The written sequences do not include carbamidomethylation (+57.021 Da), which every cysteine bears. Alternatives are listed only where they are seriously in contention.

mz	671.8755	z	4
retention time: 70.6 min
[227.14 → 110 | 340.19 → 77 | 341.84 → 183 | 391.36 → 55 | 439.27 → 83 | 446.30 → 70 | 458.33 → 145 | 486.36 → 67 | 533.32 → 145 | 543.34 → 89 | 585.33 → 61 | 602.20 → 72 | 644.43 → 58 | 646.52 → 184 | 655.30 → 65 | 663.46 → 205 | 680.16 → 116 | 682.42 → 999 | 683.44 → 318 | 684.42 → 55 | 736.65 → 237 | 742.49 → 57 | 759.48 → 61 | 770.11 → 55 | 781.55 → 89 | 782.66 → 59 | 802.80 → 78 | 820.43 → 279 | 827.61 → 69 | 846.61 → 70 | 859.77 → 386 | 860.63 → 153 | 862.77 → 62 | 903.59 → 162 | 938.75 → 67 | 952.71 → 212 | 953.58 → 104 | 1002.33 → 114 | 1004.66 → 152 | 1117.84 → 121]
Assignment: LLIDKLHQAGIGVIMDWVPGHFPK
Confidence in the match: confident
PTMs: none; Formula: C127H198N32O30S; Theoretical neutral mass: 2683.4672 Da; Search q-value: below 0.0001
What each peak is: b2 at 227.14, b3 at 340.19, y6^2 at 341.84, y5 at 585.33, b11^2 at 602.20, b13^2 at 680.16, y6 at 682.42, y6+i at 683.44, b14^2 at 736.65, y7 at 781.55, y22^3 at 820.43, b16^2 at 859.77, y16^2 at 862.77, b17^2 at 952.71, b18^2 at 1002.33, a9 at 1004.66

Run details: Sample source (organism): Cutibacterium granulosum DSM 20700. Protease used: trypsin. The spectra come from Orbitrap Fusion Lumos, and fragmentation was by CID. Low-resolution MS/MS; allow 0.5 m/z on fragment masses.